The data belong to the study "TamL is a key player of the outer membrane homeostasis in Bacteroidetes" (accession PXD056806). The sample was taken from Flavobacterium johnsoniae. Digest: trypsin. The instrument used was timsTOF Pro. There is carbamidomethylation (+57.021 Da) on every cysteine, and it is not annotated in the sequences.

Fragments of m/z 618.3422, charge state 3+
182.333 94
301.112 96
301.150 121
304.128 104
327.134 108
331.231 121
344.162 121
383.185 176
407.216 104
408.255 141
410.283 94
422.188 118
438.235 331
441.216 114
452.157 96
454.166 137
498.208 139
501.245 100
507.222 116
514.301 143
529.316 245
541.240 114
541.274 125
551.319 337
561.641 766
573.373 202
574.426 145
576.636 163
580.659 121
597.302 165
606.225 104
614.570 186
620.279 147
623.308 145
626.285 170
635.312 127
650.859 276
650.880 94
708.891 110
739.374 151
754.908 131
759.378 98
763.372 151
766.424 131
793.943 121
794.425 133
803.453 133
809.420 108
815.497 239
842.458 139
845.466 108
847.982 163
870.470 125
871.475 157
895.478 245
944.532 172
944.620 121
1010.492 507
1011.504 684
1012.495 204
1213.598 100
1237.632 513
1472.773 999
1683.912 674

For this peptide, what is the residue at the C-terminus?
Lysine (K).

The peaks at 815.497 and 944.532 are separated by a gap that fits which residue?
The gap comes to 129.035. The residue that fits is glutamate (E), residue mass 129.043.

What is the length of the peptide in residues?
Length: 17 residues.

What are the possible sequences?
LGPIGDWGLEIEKNAIK, probability 99%

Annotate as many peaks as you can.
y3 +AIK = 331.231, y5 +KN = 573.373, y7 +IE = 815.497, y7²⁺ = 408.255, y8 +E = 944.532, y9²⁺ +L = 529.316, y11²⁺ +WG = 650.859, y13 +GD = 1472.773, y15³⁺ +PI = 561.641, y16²⁺ +G = 870.470, b7 = 739.374